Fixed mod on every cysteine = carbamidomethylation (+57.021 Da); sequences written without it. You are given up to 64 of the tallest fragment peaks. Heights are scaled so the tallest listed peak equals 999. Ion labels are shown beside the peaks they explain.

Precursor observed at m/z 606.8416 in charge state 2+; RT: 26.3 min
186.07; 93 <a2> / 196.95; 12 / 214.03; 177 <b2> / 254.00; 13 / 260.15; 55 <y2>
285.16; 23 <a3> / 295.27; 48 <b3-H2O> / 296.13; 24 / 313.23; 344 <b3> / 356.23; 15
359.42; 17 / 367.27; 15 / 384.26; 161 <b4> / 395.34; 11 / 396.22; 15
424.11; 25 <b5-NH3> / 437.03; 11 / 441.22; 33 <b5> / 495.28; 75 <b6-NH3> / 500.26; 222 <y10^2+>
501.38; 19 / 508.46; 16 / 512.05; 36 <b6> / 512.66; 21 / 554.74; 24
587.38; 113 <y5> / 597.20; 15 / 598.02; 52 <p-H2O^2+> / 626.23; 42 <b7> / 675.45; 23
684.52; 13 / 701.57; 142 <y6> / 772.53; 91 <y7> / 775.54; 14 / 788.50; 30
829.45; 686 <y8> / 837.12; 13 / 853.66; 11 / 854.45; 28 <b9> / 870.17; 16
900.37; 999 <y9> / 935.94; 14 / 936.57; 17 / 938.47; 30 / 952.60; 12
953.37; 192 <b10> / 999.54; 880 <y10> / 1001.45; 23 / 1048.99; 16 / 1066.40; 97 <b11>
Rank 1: NVVAGANPMVLK 99%
Molecular formula: C53H93N15O15S
Calculated mass: 1211.6696 Da
Error: -0.8 ppm
Share of listed intensity explained: 91%
Backbone bonds with an ion: 9 of 11
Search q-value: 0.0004
Observed mass: 1211.669 Da

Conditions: The study's record names Acetobacterium wieringae and Anaerotignum neopropionicum DSM 3847. Sample conditions: strain: Acetobacterium wieringae strain JM + Anaerotignum neopropionicum DSM 3847; material: cell pellet; treatment: carbon monoxide with 20 mM acetate; medium: basal medium with 1 mM formate, 0.1 g/L yeast extract, 20 mM acetate, CO/N2/CO2 (50:30:20) headspace; time: day 15; extract: SDS lysate, in-gel trypsin digest; fraction: gel slice 2. Cleavage enzyme: trypsin. The peptide ions were fragmented by CID; the mass spectrometer was LTQ Orbitrap. Fragment tolerance: 0.5 m/z.